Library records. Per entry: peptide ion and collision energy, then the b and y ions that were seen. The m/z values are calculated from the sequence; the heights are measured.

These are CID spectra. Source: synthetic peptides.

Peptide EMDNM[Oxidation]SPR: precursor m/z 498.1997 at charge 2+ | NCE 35
```text
175.119 / 9% <y1>,
272.172 / 38% <y2>,
310.645 / 4% <y5++>,
359.204 / 53% <y3>,
368.158 / 9% <y6++>,
376.117 / 2% <b3>,
433.678 / 9% <y7++>,
490.160 / 100% <b4>,
506.239 / 6% <y4>,
620.282 / 19% <y5>,
637.196 / 4% <b5>,
724.228 / 2% <b6>,
735.309 / 11% <y6>
```

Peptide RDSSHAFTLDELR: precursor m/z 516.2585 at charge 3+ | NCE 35
```text
175.119 / 9% <y1>,
266.640 / 1% <y4++>,
272.135 / 5% <b2>,
288.203 / 17% <y2>,
292.133 / 72% <b5++>,
323.182 / 2% <y5++>,
327.651 / 100% <b6++>,
359.167 / 4% <b3>,
373.706 / 4% <y6++>,
401.186 / 58% <b7++>,
417.246 / 20% <y3>,
446.199 / 13% <b4>,
447.240 / 8% <y7++>,
451.709 / 35% <b8++>,
482.759 / 4% <y8++>,
508.251 / 49% <b9++>,
532.273 / 34% <y4>,
551.288 / 1% <y9++>,
565.765 / 23% <b10++>,
583.258 / 37% <b5>,
594.804 / 2% <y10++>,
630.286 / 36% <b11++>,
638.320 / 3% <y11++>,
645.357 / 46% <y5>,
654.295 / 19% <b6>,
686.828 / 12% <b12++>,
695.833 / 17% <y12++>,
746.404 / 67% <y6>,
801.364 / 4% <b7>,
893.473 / 44% <y7>,
902.411 / 9% <b8>,
964.510 / 13% <y8>
```

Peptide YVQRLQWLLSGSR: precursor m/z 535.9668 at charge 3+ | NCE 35
```text
175.119 / 2% <y1>,
260.148 / 3% <y5++>,
262.151 / 2% <y2>,
263.139 / 11% <b2>,
316.690 / 3% <y6++>,
319.172 / 25% <y3>,
330.695 / 2% <b5++>,
391.198 / 3% <b3>,
394.724 / 11% <b6++>,
406.204 / 55% <y4>,
409.730 / 7% <y7++>,
473.759 / 13% <y8++>,
487.764 / 32% <b7++>,
519.289 / 79% <y5>,
544.306 / 26% <b8++>,
547.299 / 4% <b4>,
600.848 / 33% <b9++>,
608.352 / 14% <y10++>,
632.373 / 16% <y6>,
644.364 / 36% <b10++>,
660.383 / 4% <b5>,
672.875 / 100% <b11++>,
716.391 / 2% <b12++>,
721.915 / 6% <y12++>,
788.441 / 11% <b6>,
818.452 / 13% <y7>,
974.521 / 6% <b7>,
1087.605 / 3% <b8>
```

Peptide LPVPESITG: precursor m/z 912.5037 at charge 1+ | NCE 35
```text
310.213 / 2% <b3>,
377.203 / 2% <y4>,
536.308 / 5% <b5>,
603.298 / 100% <y6>,
623.340 / 12% <b6>,
702.367 / 7% <y7>,
736.424 / 30% <b7>,
799.420 / 4% <y8>,
837.472 / 10% <b8>
```